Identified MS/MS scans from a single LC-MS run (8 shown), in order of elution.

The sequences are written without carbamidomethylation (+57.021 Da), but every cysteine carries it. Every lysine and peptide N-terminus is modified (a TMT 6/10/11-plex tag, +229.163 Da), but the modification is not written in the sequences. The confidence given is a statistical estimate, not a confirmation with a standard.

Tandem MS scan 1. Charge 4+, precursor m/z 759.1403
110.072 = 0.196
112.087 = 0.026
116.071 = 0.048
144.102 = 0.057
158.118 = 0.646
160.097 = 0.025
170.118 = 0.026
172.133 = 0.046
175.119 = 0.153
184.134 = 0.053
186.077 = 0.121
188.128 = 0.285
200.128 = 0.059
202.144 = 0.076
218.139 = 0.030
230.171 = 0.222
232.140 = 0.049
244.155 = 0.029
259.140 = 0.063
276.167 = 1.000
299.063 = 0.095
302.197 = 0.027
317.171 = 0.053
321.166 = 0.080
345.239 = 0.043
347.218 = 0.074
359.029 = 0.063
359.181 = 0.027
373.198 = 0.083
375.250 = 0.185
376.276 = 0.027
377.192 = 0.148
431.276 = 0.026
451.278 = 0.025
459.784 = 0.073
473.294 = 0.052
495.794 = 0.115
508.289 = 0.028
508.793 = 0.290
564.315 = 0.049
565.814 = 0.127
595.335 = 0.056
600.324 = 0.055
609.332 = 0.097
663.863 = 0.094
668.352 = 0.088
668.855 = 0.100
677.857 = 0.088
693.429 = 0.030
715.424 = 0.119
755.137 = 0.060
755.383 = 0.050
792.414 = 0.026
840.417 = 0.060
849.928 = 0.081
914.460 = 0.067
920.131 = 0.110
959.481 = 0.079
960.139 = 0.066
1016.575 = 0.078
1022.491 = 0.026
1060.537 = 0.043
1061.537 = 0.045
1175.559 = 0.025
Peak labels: y1 (175.119) | y2 (276.167) | y6^2 (495.794) | y9^2 (668.352) | y12^2 (840.417) | b4^2 (451.278) | b5 (1016.575) | b5^2 (508.793) | b6^2 (565.814) | b7^2 (609.332) | b8^2 (677.857) | b10^2 (792.414) | b11^2 (849.928) | b14^2 (1022.491) | b18^3 (920.131) | y2-NH3 (259.140) | b7-H2O^2 (600.324) | b8-H2O^2 (668.855) | internal KD (473.294) | internal DLEK (715.424) | immonium H (110.072) | immonium R-NH3 (112.087) | tag ion (230.171)
Proposed peptide: KQGEDNSHTQDTEDLEKDTR (confident, 99%)

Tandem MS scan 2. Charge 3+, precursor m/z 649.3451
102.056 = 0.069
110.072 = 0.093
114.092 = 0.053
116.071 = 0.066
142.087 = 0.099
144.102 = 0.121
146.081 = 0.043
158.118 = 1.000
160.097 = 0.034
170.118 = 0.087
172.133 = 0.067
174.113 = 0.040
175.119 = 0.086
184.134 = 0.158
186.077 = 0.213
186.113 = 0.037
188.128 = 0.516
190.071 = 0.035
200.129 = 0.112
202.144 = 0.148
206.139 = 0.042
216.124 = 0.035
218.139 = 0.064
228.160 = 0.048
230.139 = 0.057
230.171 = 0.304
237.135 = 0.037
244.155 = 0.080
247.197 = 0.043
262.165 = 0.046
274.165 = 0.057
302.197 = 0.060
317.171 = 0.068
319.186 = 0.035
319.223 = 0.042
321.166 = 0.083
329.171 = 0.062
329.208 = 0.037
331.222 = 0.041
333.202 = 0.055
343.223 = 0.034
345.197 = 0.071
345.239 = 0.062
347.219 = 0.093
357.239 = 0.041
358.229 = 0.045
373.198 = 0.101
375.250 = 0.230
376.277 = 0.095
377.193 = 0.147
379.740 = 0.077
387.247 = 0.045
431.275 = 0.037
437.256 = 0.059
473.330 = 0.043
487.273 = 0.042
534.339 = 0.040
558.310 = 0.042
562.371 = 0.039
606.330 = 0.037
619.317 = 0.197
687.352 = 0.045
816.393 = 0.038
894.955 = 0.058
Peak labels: y1 (175.119) | y5^2 (387.247) | b1 (358.229) | b2 (487.273) | b3 (558.310) | b4 (687.352) | b5 (816.393) | immonium E (102.056) | tag ion (230.171)
Proposed peptide: QEAEEEEVSKPGR (probable, 90%)

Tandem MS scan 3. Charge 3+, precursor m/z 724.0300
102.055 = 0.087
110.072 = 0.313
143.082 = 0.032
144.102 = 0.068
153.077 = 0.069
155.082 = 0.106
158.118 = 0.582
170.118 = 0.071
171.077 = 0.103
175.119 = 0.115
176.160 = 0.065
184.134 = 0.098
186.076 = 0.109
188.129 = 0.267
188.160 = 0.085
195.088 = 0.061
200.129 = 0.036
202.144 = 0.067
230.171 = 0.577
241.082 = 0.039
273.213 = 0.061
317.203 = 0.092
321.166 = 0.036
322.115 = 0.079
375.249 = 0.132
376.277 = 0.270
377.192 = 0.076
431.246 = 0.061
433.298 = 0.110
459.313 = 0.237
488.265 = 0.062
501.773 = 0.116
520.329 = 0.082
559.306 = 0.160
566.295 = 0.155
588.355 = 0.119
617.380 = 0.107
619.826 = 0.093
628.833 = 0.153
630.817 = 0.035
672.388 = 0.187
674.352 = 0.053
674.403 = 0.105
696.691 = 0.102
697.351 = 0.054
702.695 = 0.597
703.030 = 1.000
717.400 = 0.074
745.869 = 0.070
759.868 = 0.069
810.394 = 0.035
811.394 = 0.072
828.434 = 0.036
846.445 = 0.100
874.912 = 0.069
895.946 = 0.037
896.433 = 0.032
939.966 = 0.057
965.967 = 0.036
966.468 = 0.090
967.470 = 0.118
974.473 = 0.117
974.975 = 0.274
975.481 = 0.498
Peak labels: y1 (376.277) | b1 (317.203) | b2 (431.246) | b3 (488.265) | b4 (559.306) | b5 (672.388) | b7 (846.445) | b8 (975.481) | b10^2 (630.817) | b12^2 (759.868) | y2-CH4SO (459.313) | y3-CH4SO (588.355) | y4-CH4SO (717.400) | b7-H2O (828.434) | precursor-CH4SO^3 (702.695) | immonium E (102.055) | tag ion (230.171) | precursor-CH4SO^3 iso1 (703.030)
Proposed peptide: SNGALSSEEREEEM[Oxidation]K (confident, 99%)

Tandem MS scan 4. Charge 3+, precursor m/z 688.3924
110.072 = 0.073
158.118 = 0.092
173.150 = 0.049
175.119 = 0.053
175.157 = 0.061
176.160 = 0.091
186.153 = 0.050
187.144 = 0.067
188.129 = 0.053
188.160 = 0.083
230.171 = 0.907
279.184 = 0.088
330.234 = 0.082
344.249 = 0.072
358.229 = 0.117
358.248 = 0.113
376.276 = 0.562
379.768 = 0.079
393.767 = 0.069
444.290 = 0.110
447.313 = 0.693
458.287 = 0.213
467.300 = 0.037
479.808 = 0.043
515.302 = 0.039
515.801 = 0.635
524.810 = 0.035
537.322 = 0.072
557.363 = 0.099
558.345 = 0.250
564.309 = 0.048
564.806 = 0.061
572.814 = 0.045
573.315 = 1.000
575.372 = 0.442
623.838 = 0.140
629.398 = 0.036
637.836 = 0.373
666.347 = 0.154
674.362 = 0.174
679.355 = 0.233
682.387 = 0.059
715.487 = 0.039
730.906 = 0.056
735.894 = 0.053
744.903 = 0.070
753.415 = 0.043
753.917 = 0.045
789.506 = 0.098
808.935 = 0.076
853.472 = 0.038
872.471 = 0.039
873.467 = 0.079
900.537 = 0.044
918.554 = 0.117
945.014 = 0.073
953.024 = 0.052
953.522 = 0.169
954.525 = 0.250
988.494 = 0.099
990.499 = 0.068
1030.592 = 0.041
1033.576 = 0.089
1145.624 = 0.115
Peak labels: y1 (376.276) | y2 (447.313) | y3 (575.372) | y5 (789.506) | y6 (918.554) | y7 (1033.576) | y11^2 (853.472) | b1 (358.229) | b2 (715.487) | b2^2 (358.248) | b3^2 (393.767) | b4^2 (458.287) | b5 (1030.592) | b5^2 (515.801) | b6 (1145.624) | b6^2 (573.315) | b7^2 (637.836) | b9^2 (744.903) | b10^2 (808.935) | y3-H2O (557.363) | y3-NH3 (558.345) | y6-H2O (900.537) | b6-H2O^2 (564.309) | b6-NH3^2 (564.806) | b8-H2O^2 (679.355) | b9-H2O^2 (735.894) | a1 (330.234) | precursor-H2O^3 (682.387) | tag ion (230.171)
Proposed peptide: QKAEDDETLQAK (confident, 99%)

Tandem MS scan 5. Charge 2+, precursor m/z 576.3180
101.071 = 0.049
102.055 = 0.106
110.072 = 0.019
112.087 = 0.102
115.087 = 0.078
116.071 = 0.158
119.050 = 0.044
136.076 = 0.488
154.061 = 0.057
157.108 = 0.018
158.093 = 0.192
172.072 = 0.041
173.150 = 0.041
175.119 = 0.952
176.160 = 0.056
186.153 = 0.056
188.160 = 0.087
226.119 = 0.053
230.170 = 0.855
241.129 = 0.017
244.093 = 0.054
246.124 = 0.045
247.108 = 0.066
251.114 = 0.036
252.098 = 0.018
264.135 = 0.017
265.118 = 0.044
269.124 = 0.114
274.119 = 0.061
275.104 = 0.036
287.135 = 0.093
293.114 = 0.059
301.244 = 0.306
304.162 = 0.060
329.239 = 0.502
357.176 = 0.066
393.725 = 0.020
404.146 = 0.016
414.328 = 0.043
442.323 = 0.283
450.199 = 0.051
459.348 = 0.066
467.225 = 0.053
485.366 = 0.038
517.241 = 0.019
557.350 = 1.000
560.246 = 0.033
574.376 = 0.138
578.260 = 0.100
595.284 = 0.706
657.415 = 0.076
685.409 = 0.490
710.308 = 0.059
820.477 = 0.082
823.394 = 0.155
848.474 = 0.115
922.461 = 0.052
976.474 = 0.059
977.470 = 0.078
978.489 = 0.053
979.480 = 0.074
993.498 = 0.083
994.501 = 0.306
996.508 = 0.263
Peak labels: y1 (175.119) | y2 (304.162) | y3 (467.225) | y4 (595.284) | y5 (710.308) | y6 (823.394) | b1 (329.239) | b2 (442.323) | b3 (557.350) | b4 (685.409) | b5 (848.474) | y1-H2O (157.108) | y1-NH3 (158.093) | y2-NH3 (287.135) | y3-NH3 (450.199) | y4-NH3 (578.260) | a1 (301.244) | a2 (414.328) | a4 (657.415) | a5 (820.477) | internal DQ (244.093) | internal YE-CO (265.118) | internal YE-H2O (275.104) | internal YE (293.114) | internal LDQ (357.176) | immonium Q (101.071) | immonium E (102.055) | immonium R-NH3 (112.087) | immonium Y (136.076) | tag ion (230.170)
Proposed peptide: VLDQYER (confident, 99%)

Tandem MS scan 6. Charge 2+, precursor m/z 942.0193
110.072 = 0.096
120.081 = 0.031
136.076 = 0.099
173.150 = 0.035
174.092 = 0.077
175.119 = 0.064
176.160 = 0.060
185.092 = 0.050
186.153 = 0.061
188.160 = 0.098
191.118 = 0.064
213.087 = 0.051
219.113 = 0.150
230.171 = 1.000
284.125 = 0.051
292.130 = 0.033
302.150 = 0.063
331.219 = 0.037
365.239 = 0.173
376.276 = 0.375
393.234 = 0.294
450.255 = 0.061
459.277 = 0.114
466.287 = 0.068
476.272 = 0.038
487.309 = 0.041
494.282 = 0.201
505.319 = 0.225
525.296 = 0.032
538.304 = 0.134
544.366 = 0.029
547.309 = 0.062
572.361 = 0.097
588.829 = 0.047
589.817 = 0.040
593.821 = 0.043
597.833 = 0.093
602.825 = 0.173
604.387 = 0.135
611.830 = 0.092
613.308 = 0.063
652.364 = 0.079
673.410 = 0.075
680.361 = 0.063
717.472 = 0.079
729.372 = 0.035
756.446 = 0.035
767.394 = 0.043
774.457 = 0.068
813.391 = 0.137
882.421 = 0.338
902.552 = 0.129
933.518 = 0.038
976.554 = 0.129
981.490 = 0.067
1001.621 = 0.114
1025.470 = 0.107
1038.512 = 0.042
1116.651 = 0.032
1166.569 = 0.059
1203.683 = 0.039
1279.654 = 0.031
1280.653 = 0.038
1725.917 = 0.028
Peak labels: y1 (376.276) | y2 (505.319) | y3 (604.387) | y4 (717.472) | y6 (902.552) | y7 (1001.621) | y8 (1116.651) | y9 (1203.683) | b1 (393.234) | b2 (494.282) | b3 (680.361) | b4 (767.394) | b5 (882.421) | b6 (981.490) | b7 (1038.512) | b8 (1166.569) | b9 (1279.654) | y2-H2O (487.309) | b2-H2O (476.272) | a1 (365.239) | a2 (466.287) | a3 (652.364) | immonium Y (136.076) | tag ion (230.171) | b9 iso1 (1280.653)
Proposed peptide: YTWSDVGQLVEK (confident, 99%)

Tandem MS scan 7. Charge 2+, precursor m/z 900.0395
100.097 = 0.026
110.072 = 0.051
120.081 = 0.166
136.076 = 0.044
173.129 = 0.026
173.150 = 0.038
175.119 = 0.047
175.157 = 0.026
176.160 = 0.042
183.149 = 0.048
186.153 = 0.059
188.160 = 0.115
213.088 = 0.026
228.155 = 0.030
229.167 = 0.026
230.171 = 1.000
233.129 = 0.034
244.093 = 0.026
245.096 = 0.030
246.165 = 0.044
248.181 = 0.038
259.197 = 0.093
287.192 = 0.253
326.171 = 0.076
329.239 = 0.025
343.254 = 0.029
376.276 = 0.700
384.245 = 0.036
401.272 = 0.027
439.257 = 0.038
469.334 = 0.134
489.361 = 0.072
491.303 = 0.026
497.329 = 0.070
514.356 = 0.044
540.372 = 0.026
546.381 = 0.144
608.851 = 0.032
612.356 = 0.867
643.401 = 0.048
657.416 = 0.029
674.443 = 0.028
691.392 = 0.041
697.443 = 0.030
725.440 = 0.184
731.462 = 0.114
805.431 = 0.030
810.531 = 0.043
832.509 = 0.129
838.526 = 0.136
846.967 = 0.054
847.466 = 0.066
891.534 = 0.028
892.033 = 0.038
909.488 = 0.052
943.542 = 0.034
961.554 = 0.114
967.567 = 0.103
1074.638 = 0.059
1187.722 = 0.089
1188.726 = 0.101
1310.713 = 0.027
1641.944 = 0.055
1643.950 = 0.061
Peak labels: y1 (376.276) | y2 (489.361) | y3 (546.381) | y4 (674.443) | y5 (731.462) | y6 (832.509) | y7 (961.554) | y8 (1074.638) | y9 (1187.722) | b1 (287.192) | b2 (384.245) | b3 (497.329) | b4 (612.356) | b5 (725.440) | b6 (838.526) | b7 (967.567) | b11 (1310.713) | y4-NH3 (657.416) | y7-H2O (943.542) | a1 (259.197) | a3 (469.334) | a5 (697.443) | a6 (810.531) | precursor-NH3^2 (891.534) | internal PLD (326.171) | internal PLDL (439.257) | tag ion (230.171) | precursor-NH3^2 iso1 (892.033) | y9 iso1 (1188.726)
Proposed peptide: GPLDLIETGQGLK (confident, 99%)

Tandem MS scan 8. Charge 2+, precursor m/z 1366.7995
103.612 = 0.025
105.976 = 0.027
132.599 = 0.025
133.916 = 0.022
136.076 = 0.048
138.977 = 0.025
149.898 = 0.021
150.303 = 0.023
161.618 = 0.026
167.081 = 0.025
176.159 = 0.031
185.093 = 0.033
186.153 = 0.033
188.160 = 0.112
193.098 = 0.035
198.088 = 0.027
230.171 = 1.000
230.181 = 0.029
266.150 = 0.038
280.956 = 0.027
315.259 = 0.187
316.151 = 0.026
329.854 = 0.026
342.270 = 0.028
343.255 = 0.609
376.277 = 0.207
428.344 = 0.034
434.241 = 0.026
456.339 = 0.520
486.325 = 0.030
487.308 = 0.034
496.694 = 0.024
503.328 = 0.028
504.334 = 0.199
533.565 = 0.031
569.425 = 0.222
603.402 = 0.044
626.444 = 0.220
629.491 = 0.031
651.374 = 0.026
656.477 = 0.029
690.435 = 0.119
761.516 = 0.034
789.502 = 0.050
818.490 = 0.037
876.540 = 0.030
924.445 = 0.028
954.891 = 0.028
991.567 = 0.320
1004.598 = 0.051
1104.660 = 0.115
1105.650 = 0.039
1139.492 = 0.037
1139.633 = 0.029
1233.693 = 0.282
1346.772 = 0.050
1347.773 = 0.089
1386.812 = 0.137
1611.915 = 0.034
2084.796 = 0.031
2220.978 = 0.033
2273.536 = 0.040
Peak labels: y1 (376.277) | y2 (504.334) | y3 (603.402) | y4 (690.435) | y5 (818.490) | y7 (1004.598) | y11 (1386.812) | b1 (343.255) | b2 (456.339) | b3 (569.425) | b4 (626.444) | b5 (789.502) | b6 (876.540) | b7 (991.567) | b8 (1104.660) | b9 (1233.693) | b10 (1346.772) | y2-H2O (486.325) | y2-NH3 (487.308) | b13-H2O (1611.915) | a1 (315.259) | a2 (428.344) | a5 (761.516) | internal PS-H2O (167.081) | internal PS (185.093) | internal SDI (316.151) | immonium Y (136.076) | tag ion (230.171)
Proposed peptide: LLLGYSDIEIPSVVSVQSVQK (confident, 99%)

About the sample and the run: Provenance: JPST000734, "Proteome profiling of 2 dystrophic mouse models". Species sampled: Mus musculus. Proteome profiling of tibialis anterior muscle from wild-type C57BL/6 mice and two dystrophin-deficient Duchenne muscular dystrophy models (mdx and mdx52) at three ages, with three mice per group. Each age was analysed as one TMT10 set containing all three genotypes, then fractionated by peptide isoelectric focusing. Experimental condition: strain: C57BL/6 background; material: tibialis anterior muscle; health: mixed: healthy and Duchenne muscular dystrophy models; multiplexed genotypes: wild type, mdx, mdx52 (3 mice each); fraction: IEF fraction 42. Digest: trypsin. The instrument in this experiment was Q Exactive; ions were fragmented by HCD.